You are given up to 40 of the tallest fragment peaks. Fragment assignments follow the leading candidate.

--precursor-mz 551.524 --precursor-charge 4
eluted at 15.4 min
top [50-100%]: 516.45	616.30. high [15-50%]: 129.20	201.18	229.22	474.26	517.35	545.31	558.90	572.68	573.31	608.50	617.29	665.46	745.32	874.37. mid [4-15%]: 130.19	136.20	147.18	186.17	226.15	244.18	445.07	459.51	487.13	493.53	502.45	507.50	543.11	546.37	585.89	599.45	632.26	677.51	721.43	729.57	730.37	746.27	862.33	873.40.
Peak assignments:
147.18 → y1
474.26 → y4
545.31 → y5
616.30 → y6
745.32 → y7
874.37 → y8
516.45 → b9++
572.68 → b10++
608.50 → b11++
665.46 → b12++
487.13 → b13+++
599.45 → b11-H2O++
201.18 → a2
229.22 → b2 or y2-NH3
546.37 → y5 M+1
617.29 → y6 M+1
746.27 → y7 M+1
First choice: IDHTLHAENLANEEAANNVK
How sure: confident
Alternatives: n/a
Modifications: none | Explained intensity: 57% | Bonds covered: 9 of 19 | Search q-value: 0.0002 | From protein: U5 small nuclear ribonucleoprotein 200 kDa helicase (Brr2, Q9VUV9) | Order not fixed by the main ion series: I1-N9, N17-V19

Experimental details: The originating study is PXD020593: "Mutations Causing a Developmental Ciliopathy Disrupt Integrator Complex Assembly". The study covers Drosophila melanogaster and Homo sapiens. Peptides were produced with trypsin as the protease. These spectra were measured on Orbitrap Fusion. Expect fragment mass errors of up to 0.5 m/z.